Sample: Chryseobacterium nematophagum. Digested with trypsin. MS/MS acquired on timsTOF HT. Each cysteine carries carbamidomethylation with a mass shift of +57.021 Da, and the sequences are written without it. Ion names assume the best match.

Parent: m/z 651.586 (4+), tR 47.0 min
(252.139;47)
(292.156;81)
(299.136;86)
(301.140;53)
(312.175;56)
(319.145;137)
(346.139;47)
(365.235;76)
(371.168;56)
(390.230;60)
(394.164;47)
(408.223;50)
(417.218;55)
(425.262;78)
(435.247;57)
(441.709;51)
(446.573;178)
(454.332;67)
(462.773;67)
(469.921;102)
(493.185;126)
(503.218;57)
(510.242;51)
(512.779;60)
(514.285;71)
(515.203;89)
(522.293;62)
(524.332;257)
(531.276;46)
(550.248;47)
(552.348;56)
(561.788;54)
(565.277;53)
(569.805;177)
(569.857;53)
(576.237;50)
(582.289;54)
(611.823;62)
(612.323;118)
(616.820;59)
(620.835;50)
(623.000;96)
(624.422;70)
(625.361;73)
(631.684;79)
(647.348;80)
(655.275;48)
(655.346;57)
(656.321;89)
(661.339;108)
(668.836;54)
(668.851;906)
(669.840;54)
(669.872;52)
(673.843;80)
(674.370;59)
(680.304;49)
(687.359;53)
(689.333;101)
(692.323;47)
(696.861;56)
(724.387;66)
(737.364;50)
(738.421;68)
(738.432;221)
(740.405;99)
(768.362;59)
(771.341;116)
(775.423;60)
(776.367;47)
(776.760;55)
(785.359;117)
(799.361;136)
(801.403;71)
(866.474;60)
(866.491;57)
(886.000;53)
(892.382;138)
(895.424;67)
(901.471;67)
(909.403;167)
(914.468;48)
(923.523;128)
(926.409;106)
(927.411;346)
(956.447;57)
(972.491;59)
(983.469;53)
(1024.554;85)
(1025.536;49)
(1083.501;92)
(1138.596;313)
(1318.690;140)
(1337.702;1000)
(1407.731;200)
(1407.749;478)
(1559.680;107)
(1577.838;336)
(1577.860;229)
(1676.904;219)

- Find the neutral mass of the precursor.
  2602.315 Da, calculated as (m/z − 1.00728) × 4.

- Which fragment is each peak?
  * 312.175 = y2
* 417.218 = b4-H2O
* 425.262 = y3
* 469.921 = y13+++
* 512.779 = y9++
* 524.332 = y4
* 569.805 = y10++
* 582.289 = b5
* 668.851 = y12++
* 738.421 = y6
* 866.491 = y7
* 909.403 = b8-H2O
* 927.411 = b8
* 1024.554 = y9
* 1083.501 = b10
* 1138.596 = y10
* 1318.690 = y12-H2O
* 1407.731 = y13
* 1577.838 = y15
* 1676.904 = y16

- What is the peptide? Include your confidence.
  FTSVFTDEVGIAPTNTGQDVVLHR
Assignment confidence: high, 99%

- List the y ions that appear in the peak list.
  y2, y3, y4, y6, y7, y9, y10, y12, y13, y15 and y16.

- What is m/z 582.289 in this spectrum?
  It is b5 at m/z 582.289: the first 5 residues (FTSVF), charge 1+.